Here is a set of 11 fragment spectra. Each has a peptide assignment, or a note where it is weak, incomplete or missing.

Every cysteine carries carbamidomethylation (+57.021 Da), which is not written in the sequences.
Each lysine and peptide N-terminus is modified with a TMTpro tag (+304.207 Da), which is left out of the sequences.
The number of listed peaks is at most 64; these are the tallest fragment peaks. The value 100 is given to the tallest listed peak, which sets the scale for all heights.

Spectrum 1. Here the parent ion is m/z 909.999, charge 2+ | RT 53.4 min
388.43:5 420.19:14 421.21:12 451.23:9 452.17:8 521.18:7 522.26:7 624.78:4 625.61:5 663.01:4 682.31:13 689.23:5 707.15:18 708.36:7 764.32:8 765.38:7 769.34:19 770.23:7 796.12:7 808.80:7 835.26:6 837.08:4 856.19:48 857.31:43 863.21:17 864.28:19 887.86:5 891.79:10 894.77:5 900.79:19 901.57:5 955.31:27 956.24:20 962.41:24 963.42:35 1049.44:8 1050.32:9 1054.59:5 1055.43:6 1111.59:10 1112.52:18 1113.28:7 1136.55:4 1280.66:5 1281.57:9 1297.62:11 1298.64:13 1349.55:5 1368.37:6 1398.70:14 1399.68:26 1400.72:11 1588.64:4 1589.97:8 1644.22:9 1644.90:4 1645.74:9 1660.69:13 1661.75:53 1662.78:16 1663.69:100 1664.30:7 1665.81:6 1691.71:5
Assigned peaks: b1 = 420.19, y1 = 451.23, b2 = 521.18, y4 = 682.31, b3-H2O = 689.23, b3 = 707.15, b4 = 764.32, y5 = 769.34, y5+i = 770.23, a5 = 835.26, y6 = 856.19, y7 = 955.31, y7+i = 956.24, b6 = 962.41, b7 = 1049.44, y8 = 1054.59, y9 = 1111.59, b8 = 1136.55, y10 = 1297.62, b11-H2O = 1349.55, y11 = 1398.70
Plausible peptides:
1. DTWGVVSSGSSK at M+1, 0.99
Elemental formula: C67[13C]14H130N16[15N]4O26
Intensity explained: 33%
Backbone bonds with an ion: 9 of 11
Order not shown by the fragments: G9-S11

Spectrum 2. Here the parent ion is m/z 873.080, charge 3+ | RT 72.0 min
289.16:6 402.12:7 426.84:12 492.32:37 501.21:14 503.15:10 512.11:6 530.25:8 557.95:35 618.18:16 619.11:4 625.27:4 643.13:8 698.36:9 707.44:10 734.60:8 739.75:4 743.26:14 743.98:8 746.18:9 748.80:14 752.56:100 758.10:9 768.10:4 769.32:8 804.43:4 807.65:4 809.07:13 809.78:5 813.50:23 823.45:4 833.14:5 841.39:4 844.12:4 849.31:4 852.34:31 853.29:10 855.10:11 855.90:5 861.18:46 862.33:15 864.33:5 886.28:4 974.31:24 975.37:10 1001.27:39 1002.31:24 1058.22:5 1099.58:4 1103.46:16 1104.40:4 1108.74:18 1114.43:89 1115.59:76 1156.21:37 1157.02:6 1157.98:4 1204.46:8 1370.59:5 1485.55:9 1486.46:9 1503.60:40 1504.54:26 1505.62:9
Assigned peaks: y2 = 289.16, y3 = 402.12, b6^2 = 501.21, y4 = 503.15, b7^2 = 557.95, y5 = 618.18, y5+i = 619.11, b10-H2O^2 or b3 = 698.36, b10^2 = 707.44, y13-H2O^2 = 743.26, y6 = 746.18, b11-H2O^2 = 748.80, y13^2 = 752.56, b11^2 = 758.10, b4 = 769.32, y14^2 = 809.07, b12-H2O^2 = 813.50, b5-H2O = 852.34, y7 = 861.18, y7+i = 862.33, y8 = 974.31, y8+i = 975.37, b6 = 1001.27, b6+i = 1002.31, y9 = 1103.46, y9+i = 1104.40, b17^2 = 1108.74, b7 = 1114.43, b7+i = 1115.59, b18-H2O^2 = 1156.21, y10 = 1204.46, y13-H2O = 1485.55, y13-H2O+i = 1486.46, y13 = 1503.60, y13+i = 1504.54
Plausible peptides:
1. N[Deamidated]DYATMLPDSTEIDQDTINR, 0.95
Elemental formula: C103[13C]7H174N26[15N]2O43S
Intensity explained: 81%
Backbone bonds with an ion: 12 of 19
Order not shown by the fragments: N1-A4, T5-M6, P8-S10, N19-R20

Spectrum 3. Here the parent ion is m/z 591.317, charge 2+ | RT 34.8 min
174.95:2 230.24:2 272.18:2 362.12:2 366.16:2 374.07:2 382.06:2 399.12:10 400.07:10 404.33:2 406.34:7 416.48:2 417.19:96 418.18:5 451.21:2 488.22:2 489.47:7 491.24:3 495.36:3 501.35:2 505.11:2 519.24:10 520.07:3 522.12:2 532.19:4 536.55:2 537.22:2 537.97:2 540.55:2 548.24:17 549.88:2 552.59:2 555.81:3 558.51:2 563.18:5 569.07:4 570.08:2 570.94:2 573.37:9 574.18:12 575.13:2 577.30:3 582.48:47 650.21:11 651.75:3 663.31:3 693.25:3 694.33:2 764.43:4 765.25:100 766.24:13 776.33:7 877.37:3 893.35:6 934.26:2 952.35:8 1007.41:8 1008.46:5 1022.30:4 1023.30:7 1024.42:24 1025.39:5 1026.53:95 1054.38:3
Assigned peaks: y1 = 174.95, y3-H2O = 399.12, y3 = 417.19, y3+i = 418.18, a2 = 491.24, b2 = 519.24, b2+i = 520.07, y4 = 532.19, p-H2O^2 = 582.48, b3 = 650.21, y5 = 663.31, b4 = 765.25, b4+i = 766.24, y6 = 776.33, b5 = 893.35, b6 = 1007.41, b6+i = 1008.46
Plausible peptides:
1. TIMDQNR, 0.70
2. TLMDQNR, 0.30

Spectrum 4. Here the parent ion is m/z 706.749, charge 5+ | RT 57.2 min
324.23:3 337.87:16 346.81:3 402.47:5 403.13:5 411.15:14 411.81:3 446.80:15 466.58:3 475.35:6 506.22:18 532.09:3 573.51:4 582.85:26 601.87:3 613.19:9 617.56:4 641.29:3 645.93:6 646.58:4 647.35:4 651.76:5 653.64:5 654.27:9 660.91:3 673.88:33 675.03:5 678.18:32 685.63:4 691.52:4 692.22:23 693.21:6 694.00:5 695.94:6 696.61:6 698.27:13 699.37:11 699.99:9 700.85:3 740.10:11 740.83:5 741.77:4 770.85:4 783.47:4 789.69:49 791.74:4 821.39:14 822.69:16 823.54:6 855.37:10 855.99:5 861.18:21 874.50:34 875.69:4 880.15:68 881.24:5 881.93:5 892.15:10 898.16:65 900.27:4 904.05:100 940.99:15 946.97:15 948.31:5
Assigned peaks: b4^2 = 411.15, b5^2 = 446.80, b2 = 506.22, b8^2 = 582.85, b3 = 692.22, b3+i = 693.21, y17^3 = 789.69, b4 or b12-H2O^2 = 821.39, y19^3 = 861.18, b13^2 or y20^3 = 880.15, y21^3 = 904.05, y22^3 = 946.97
Plausible peptides:
1. SNWEAGNTFTCSVLHEGLH[Oxidation]NHHTEK, 0.10
2. SNWEAGNTFTCSVLHEGLHNH[Oxidation]HTEK, 0.10
3. SNWEAGNTFTCSVLHEGLHNHH[Oxidation]TEK, 0.10
4. SNWEAGNTFTCSVLH[Oxidation]EGLHNHHTEK, 0.05
5. another sequence or form, 0.65

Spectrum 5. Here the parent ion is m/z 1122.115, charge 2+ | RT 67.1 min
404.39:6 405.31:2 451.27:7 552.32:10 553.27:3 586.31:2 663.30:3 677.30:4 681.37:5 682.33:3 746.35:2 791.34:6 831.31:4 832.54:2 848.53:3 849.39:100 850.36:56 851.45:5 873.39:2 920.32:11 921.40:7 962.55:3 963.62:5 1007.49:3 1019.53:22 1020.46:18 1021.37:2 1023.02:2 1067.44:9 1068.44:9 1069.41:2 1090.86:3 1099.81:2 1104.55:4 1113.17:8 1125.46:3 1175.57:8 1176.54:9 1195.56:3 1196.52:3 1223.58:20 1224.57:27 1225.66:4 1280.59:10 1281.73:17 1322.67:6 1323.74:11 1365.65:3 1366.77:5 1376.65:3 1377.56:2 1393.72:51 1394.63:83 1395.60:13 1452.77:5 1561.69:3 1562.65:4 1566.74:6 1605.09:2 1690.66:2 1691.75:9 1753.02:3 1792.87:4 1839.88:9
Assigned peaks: y1 = 451.27, y2 = 552.32, y2+i = 553.27, y3-H2O = 663.30, b4 = 677.30, y3 = 681.37, y13^2 = 848.53, y5 = 849.39, y5+i = 850.36, y15^2 = 920.32, b6 = 921.40, y6 = 962.55, y7 = 1019.53, b7 = 1068.44, b7+i = 1069.41, p-H2O^2 = 1113.17, b8 = 1125.46, y9 = 1175.57, a9 = 1196.52, b9 = 1224.57, b9+i = 1225.66, b10 = 1281.73, y10 = 1322.67, b11-H2O = 1376.65, b11 = 1394.63, b11+i = 1395.60, b13 = 1562.65, y12 = 1566.74, b14 = 1691.75, b15 = 1792.87, y15 = 1839.88
Plausible peptides:
1. VSGEN[Deamidated]EFGVGIPAETK, 0.85
2. another sequence or form, 0.15
Elemental formula: C87[13C]14H161N19[15N]4O33
Intensity explained: 68%
Backbone bonds with an ion: 12 of 15
Order not shown by the fragments: S2-G3, N5-E6, P12-A13

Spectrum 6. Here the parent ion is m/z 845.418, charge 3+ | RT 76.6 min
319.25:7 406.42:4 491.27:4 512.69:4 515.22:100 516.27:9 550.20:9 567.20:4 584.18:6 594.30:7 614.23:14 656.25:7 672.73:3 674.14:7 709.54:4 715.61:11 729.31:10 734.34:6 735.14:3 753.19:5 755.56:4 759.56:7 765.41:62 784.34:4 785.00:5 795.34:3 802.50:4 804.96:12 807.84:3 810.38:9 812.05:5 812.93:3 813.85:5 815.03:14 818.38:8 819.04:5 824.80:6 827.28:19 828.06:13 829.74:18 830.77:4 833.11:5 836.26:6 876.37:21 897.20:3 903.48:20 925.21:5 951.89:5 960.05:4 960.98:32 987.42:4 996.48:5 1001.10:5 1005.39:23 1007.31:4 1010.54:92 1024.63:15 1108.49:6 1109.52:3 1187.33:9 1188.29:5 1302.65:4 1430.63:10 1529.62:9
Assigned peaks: y5 = 515.22, y6 = 614.23, b9^2 = 715.61, y7 = 729.31, b10^2 = 765.41, b4 = 810.38, b11^2 = 829.74, y8 = 876.37, b12^2 = 903.48, b13-H2O^2 = 951.89, b13^2 = 960.98, y9-H2O = 987.42, a6 = 996.48, y17^2 = 1001.10, y9 = 1005.39, b14^2 = 1010.54, b6 = 1024.63, b16^2 = 1108.49, b8 = 1302.65, b9 = 1430.63, b10 = 1529.62
Plausible peptides:
1. TQP[Oxidation]YDVYDQVEFDVPVGSR, 0.70
2. another sequence or form, 0.30

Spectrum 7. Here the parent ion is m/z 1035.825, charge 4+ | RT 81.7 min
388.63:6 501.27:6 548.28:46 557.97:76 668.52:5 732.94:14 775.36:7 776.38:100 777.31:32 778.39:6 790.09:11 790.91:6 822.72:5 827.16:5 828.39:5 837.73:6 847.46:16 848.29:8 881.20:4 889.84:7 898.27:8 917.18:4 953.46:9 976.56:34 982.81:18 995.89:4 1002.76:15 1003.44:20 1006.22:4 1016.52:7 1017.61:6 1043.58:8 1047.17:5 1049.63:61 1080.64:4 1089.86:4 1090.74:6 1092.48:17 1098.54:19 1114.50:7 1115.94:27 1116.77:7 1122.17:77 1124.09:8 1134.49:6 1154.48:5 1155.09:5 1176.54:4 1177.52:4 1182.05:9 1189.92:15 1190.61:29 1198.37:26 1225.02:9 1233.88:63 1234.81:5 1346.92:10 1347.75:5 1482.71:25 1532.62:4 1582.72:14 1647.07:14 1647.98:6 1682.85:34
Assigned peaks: y4^2 = 388.63, b3^2 = 501.27, y2 = 548.28, b4^2 = 557.97, b8^2 = 732.94, y4 = 776.38, y4+i = 777.31, y5 = 847.46, y5+i = 848.29, b12^2 = 953.46, y6 = 976.56, b13^2 = 1003.44, b4 = 1114.50, y8 = 1176.54, y20^2 = 1182.05, b17^2 = 1190.61, b18-H2O^2 or b18-NH3^2 = 1225.02, b18^2 = 1233.88, b20^2 = 1346.92, b23^2 = 1482.71, b25^2 = 1582.72, b26^2 = 1647.07, b27^2 = 1682.85
Plausible peptides:
1. KYTLPPGVDPTQVSSSLSPEGTLTVEAPMPK at M+1, 0.75
2. KYTLPPGVDPTQ[Deamidated]VSSSLSPEGTLTVEAPMPK, 0.10
3. another sequence or form, 0.15

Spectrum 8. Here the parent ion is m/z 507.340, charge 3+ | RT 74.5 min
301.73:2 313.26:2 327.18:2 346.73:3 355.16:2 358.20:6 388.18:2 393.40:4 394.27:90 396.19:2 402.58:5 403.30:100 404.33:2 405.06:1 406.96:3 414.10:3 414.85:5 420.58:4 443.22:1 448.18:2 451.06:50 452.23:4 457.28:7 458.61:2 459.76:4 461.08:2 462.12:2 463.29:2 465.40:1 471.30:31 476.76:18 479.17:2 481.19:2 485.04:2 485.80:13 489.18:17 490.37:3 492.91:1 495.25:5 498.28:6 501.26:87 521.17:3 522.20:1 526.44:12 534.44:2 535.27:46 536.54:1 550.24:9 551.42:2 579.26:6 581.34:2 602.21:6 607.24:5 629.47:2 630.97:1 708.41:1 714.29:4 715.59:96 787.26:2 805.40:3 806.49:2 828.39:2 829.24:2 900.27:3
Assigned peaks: b4^2 = 358.20, y5-H2O^2 = 394.27, y5^2 = 403.30, y1 = 451.06, y1+i = 452.23, b6^2 = 457.28, y6^2 = 459.76, b7-H2O^2 = 476.76, b7^2 = 485.80, y7^2 = 495.25, p-H2O^3 = 501.26, b8-H2O^2 = 526.44, b8^2 = 535.27, y2 = 550.24, y2+i = 551.42, b3 = 602.21, y3 = 607.24, b4 = 715.59, y5 = 805.40, y5+i = 806.49
Plausible peptides:
1. IIAIPTGVK, 0.99
Elemental formula: C59[13C]14H128N12[15N]4O17
Intensity explained: 79%
Backbone bonds with an ion: 6 of 8
Order not shown by the fragments: I1-I2, P5-T6

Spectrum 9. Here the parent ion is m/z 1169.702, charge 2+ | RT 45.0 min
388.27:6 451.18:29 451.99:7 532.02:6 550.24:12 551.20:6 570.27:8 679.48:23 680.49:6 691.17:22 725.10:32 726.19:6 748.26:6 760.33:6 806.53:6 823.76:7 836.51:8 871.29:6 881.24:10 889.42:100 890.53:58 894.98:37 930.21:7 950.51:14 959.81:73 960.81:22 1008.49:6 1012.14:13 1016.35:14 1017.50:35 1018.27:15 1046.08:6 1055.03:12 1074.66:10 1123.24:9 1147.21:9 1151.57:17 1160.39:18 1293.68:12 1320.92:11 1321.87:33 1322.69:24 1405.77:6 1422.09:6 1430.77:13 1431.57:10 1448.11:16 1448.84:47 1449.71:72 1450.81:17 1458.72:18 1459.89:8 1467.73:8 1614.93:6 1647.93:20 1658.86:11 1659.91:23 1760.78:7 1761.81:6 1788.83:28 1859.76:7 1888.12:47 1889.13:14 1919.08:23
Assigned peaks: y1 = 451.18, y1+i = 451.99, y2 or a3 = 550.24, y3 = 679.48, y3+i = 680.49, b4 = 691.17, b8^2 = 725.10, b5-H2O = 760.33, y9^2 = 823.76, y5 = 889.42, y5+i = 890.53, b11^2 = 894.98, y12-H2O^2 = 950.51, y12^2 = 959.81, b7 = 1016.35, p-H2O^2 = 1160.39, y6 = 1321.87, y6+i = 1322.69, b8-H2O = 1430.77, b8-H2O+i = 1431.57, b8 = 1448.84, y7 = 1458.72, y7+i = 1459.89, b10 = 1658.86
Plausible peptides:
1. DSALSTHKPIEVK at M+1, 0.99
Elemental formula: C86[13C]21H180N20[15N]6O30
Intensity explained: 53%
Backbone bonds with an ion: 8 of 12
Order not shown by the fragments: S2-L4, S5-T6, P9-I10

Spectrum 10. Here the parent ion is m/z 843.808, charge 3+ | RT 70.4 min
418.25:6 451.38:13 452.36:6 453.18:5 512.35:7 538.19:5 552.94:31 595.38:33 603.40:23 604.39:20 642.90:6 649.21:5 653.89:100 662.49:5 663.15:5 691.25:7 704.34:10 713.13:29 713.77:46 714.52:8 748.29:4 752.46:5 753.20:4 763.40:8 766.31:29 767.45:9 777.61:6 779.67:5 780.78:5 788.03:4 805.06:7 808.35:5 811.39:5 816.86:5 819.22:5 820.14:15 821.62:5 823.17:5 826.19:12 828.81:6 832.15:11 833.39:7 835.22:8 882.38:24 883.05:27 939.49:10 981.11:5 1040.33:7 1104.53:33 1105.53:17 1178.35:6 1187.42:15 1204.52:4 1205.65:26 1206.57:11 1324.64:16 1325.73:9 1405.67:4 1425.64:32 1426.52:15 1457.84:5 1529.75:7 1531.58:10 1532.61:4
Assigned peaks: b1 = 418.25, y1 = 451.38, y1+i = 452.36, y2 = 538.19, y7^2 = 552.94, y8^2 = 603.40, b4 = 649.21, b10-H2O^2 = 653.89, b11-H2O^2 = 704.34, b11^2 = 713.77, y4-H2O = 748.29, b5 = 763.40, y4 = 766.31, y4+i = 767.45, b13-H2O^2 = 816.86, b14^2 = 882.38, b15^2 = 939.49, y7 = 1104.53, y7+i = 1105.53, y8 = 1205.65, y8+i = 1206.57, b10 = 1324.64, b10+i = 1325.73, y10 = 1405.67, b11 = 1425.64, b11+i = 1426.52
Plausible peptides:
1. LSGSNPYTTVTPQIIN[Deamidated]SK, 0.90
2. LSGSNPYTTVTPQ[Deamidated]IINSK, 0.05
Elemental formula: C100[13C]14H187N23[15N]4O36
Intensity explained: 60%
Backbone bonds with an ion: 10 of 17
Order not shown by the fragments: S2-S4, P6-T8, T9-V10, P12-I14

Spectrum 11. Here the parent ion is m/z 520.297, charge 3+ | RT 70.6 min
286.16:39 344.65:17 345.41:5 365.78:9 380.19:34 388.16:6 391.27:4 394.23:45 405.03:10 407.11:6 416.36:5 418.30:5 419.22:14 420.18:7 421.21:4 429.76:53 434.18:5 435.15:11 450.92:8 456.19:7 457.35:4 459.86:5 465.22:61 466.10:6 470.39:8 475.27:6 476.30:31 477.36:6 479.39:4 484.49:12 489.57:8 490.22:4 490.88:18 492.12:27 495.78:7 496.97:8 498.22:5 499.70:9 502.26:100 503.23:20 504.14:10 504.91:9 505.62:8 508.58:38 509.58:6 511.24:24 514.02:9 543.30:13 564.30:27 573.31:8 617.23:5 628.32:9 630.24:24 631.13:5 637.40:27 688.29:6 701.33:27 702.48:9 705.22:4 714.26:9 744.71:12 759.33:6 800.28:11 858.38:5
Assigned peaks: y3 = 286.16, b5^2 = 380.19, b6^2 = 429.76, b7^2 = 465.22, b8^2 = 508.58, y5 = 543.30, b9-H2O^2 = 564.30, b9^2 = 573.31, b10-H2O^2 = 628.32, y6 = 630.24, y6+i = 631.13, b10^2 = 637.40, y7 = 701.33, y7+i = 702.48, b12^2 = 714.26, y8 = 800.28
Plausible peptides:
1. ALQAAVASEQPGL, 0.90
Elemental formula: C62[13C]7H116N16[15N]2O22
Intensity explained: 41%
Backbone bonds with an ion: 7 of 12
Order not shown by the fragments: A1-A5, P11-G12

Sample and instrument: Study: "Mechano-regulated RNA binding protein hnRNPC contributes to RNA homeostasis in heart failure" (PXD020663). The sample derives from Homo sapiens. The study asks how extracellular matrix remodelling in heart failure changes the RNA-binding protein hnRNPC, its localisation to the sarcomeric Z-disk, and alternative splicing. The proteomics part uses hnRNPC immunoprecipitation and TMT-labelled quantitative proteomics. The digest was prepared with trypsin. Mass spectrometer Orbitrap Fusion Lumos, fragmentation CID. Fragment tolerance: 0.5 m/z.